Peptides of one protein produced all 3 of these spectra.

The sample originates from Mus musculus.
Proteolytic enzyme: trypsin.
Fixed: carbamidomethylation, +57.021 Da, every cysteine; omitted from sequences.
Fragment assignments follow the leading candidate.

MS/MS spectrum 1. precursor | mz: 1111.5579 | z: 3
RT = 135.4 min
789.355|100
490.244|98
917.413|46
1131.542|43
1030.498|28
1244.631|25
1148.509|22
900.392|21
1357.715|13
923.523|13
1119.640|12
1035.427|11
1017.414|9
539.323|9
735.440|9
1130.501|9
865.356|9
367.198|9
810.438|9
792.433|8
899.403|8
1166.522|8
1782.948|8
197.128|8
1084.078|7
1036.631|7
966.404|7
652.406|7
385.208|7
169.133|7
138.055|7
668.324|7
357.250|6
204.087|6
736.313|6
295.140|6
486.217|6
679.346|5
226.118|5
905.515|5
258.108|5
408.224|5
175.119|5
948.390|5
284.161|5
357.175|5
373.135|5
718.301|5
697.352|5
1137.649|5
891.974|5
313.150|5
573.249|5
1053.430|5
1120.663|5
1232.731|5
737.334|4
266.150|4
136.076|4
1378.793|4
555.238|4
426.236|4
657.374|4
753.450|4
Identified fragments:
175.119: y1
490.244: y4
789.355: y7
917.413: y8
1030.498: y9
1131.542: y10
1244.631: y11
1357.715: y12
1782.948: y17
891.974: y17^2
1084.078: y21^2
357.175: b3
486.217: b4
573.249: b5
736.313: b6
865.356: b7
966.404: b8
1053.430: b9
1166.522: b10
899.403: y8-H2O
900.392: y8-NH3
555.238: b5-H2O
718.301: b6-H2O
948.390: b8-H2O
1035.427: b9-H2O
1148.509: b10-H2O
169.133: internal PV-CO
197.128: internal PV
226.118: internal QP
258.108: internal QE
266.150: internal PVS-H2O
284.161: internal PVS
295.140: internal QPS-H2O
313.150: internal QPS
373.135: internal DQE
385.208: internal PVST
426.236: internal IQPS
136.076: imm(Y)
Best candidate: LDQESYETSIPVSTPAGSLLLTIQPSDPMSR
P(correct): 0.99

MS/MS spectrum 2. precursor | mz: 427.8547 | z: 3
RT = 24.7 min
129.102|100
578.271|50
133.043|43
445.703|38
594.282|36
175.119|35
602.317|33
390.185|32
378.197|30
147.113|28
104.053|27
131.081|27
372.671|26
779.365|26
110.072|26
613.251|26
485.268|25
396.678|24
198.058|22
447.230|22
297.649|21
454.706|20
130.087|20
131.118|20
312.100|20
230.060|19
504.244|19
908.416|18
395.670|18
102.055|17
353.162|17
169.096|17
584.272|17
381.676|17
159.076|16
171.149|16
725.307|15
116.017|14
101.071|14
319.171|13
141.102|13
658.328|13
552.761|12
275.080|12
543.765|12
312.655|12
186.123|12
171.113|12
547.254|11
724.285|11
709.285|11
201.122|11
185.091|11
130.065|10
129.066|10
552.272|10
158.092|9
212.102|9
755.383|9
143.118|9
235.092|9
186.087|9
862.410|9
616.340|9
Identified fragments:
147.113: y1
594.282: y4
297.649: y4^2
779.365: y6
390.185: y6^2
908.416: y7
454.706: y7^2
504.244: y8^2
275.080: b2
129.102: y1-H2O
130.087: y1-NH3
353.162: y5-NH3^2
381.676: y6-NH3^2
445.703: y7-H2O^2
552.761: y9-NH3^2
133.043: a1
101.071: imm(Q)
102.055: imm(E)
104.053: imm(M)
Best candidate: CNVEGQCMRK
P(correct): 0.99
Probably co-isolated: MM[Oxidation]MQSGR (2+), giving y1 175.119, y3 319.171, y4 447.230, y5 578.271, y6 725.307

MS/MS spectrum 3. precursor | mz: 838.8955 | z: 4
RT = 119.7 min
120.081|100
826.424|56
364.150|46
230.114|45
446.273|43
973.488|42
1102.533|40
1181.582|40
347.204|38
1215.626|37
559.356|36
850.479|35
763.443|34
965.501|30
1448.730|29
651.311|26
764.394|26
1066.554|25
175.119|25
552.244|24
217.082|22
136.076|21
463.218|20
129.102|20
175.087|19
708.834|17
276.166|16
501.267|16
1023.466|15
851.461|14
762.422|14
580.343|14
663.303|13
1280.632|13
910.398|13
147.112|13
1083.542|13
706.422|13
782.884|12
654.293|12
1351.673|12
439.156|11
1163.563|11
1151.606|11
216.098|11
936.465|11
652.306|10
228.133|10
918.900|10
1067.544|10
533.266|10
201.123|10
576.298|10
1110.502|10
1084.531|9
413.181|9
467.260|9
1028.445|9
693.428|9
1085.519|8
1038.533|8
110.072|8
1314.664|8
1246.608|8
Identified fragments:
175.119: y1
276.166: y2
347.204: y3
446.273: y4
559.356: y5
706.422: y6
763.443: y7
850.479: y8
965.501: y9
1066.554: y10
1181.582: y11
1280.632: y12
1351.673: y13
439.156: b4
552.244: b5
651.311: b6
764.394: b7
1023.466: b10
1110.502: b11
663.303: b13^2
1163.563: y11-H2O
654.293: b13-H2O^2
918.900: b18-H2O^2
1028.445: b20-NH3^2
217.082: a2
201.123: internal LS
216.098: internal NT
110.072: imm(H)
120.081: imm(F)
Best candidate: DEGHIVLSGDSNTADQNTFAVDTDSGFLVATR
P(correct): 0.99

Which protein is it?
Cadherin-16 (Cdh16, O88338).

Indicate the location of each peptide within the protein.
DEGHIVLSGDSNTADQNTFAVDTDSGFLVATR (53-84), LDQESYETSIPVSTPAGSLLLTIQPSDPMSR (566-596), CNVEGQCMRK (766-775).

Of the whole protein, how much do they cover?
They cover 73 of 830 residues (9%).